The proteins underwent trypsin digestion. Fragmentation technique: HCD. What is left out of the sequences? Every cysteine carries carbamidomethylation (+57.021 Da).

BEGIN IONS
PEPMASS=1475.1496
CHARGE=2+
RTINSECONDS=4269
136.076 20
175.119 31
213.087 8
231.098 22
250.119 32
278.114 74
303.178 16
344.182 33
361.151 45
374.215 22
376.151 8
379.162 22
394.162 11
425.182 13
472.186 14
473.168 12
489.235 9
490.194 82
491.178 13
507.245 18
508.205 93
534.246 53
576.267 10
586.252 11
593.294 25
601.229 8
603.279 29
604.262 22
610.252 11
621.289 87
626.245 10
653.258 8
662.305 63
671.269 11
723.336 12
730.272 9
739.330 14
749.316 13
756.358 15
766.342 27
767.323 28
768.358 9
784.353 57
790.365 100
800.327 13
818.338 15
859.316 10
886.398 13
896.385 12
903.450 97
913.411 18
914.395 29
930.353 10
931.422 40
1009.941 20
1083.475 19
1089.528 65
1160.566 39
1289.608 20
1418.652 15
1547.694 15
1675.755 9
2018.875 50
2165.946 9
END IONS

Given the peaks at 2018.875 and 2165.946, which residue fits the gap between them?
Measured gap 147.071 versus residue mass 147.068: a match to phenylalanine (F).

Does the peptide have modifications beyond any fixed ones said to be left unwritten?
None to report.

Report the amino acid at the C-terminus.
Arginine (R).

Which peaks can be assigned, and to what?
136.076: Y immonium
175.119: y1+
213.087: PD internal
231.098: TE internal
250.119: a2+
278.114: b2+
303.178: y2+
344.182: TEI internal
361.151: b3-H2O+
374.215: y3+
376.151: YTE-H2O internal
379.162: b3+
394.162: YTE internal
472.186: PDMQ internal
490.194: b4-H2O+
491.178: b4-NH3+
507.245: YTEI internal
508.205: b4+
534.246: y4+
593.294: a5+
601.229: PDMQE internal
603.279: b5-H2O+
604.262: b5-NH3+
621.289: b5+
662.305: y5+
730.272: PDMQEE internal
756.358: a6+
766.342: b6-H2O+
767.323: b6-NH3+
784.353: b6+
790.365: y6+
903.450: y7+
913.411: b7-H2O+
914.395: b7-NH3+
931.422: b7+
1009.941: y16++
1083.475: y17++
1089.528: y8+
1160.566: y9+
1289.608: y10+
1418.652: y11+
1547.694: y12+
1675.755: y13+
2018.875: y16+
2165.946: y17+

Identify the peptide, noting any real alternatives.
NYTEIYFPDMQEEEAWLQQCAQR (firm)

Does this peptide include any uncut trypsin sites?
None.

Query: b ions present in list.
b2, b3, b4, b5, b6 and b7.

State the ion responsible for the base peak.
The ion y6+ gives the peak at m/z 790.365; it corresponds to the last 6 residues (QQCAQR), charge 1+.

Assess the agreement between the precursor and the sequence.
Theory gives m/z 1475.1445; the error is then +3.4 ppm.